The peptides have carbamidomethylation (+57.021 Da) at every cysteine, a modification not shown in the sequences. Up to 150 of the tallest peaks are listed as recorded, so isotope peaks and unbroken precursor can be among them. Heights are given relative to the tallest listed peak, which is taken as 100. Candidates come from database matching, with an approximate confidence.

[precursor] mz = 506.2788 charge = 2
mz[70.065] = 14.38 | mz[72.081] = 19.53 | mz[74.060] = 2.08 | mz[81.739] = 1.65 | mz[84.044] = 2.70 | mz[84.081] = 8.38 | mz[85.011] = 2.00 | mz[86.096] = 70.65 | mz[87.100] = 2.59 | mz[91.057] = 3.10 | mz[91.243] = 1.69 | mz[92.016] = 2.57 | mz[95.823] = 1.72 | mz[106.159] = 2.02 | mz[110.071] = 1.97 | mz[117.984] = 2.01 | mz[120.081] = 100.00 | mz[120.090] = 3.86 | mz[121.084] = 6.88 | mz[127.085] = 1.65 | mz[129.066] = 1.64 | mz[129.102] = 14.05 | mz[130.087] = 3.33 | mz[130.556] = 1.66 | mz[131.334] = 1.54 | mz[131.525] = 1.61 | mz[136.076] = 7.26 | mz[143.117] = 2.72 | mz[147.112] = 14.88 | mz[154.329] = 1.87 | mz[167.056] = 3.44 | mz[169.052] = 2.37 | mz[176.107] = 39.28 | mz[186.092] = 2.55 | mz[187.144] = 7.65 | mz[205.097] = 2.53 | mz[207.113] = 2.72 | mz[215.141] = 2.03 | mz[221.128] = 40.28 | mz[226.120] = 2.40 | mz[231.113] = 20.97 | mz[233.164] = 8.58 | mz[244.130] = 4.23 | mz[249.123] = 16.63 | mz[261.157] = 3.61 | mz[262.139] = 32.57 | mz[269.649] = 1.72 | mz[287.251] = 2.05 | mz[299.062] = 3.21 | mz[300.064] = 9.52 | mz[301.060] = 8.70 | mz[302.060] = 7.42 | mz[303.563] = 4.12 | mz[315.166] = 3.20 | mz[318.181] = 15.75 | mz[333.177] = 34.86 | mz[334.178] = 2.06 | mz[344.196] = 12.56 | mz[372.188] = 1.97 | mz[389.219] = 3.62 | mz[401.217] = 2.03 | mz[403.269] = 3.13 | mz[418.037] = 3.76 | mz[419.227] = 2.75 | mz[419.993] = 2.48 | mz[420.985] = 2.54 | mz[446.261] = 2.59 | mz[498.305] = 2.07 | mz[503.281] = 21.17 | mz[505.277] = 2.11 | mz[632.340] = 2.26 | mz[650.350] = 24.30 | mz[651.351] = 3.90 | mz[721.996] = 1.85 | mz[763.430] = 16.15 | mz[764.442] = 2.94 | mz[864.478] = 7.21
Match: FTLFGIAN[+0.9840]K
Match probability: 0.99
PTMs: deamidation on N8
Chemical formula: C49H74N10O13
Precursor error: -0.6 ppm
Intensity explained: 72%
Backbone bonds with an ion: 8 of 8
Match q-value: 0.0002
Species: Homo sapiens
Stretches of unproven order: none
Ion assignments: T immonium (74.060); K-NH3 immonium (84.081); L/I immonium (86.096); L/I immonium iso1 (87.100); F immonium (120.081); F immonium iso1 (121.084); y1-H2O (129.102); y1-NH3 (130.087); y1 (147.112); internal TL-CO (187.144); internal FG (205.097); internal TL (215.141); a2 (221.128); b2-H2O (231.113); internal LF-CO (233.164); y2-H2O (244.130); b2 (249.123); internal LF (261.157); y2 (262.139); y3-H2O (315.166); internal LFG (318.181); y3 (333.177); y3 iso1 (334.178); b3-H2O (344.196); internal FGIA (389.219); internal TLFG (419.227); y4 (446.261); y5 (503.281); y6 (650.350); y6 iso1 (651.351); y7 (763.430); y8 (864.478)

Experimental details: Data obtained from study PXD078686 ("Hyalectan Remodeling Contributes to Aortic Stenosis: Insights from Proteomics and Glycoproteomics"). The sample was taken from Homo sapiens. Sample details: material: aortic valve leaflet; extract: 4 M guanidine hydrochloride extract (core matrisome), deglycosylated. Enzyme used for proteolysis: trypsin. Spectra were recorded on Q Exactive HF using HCD fragmentation.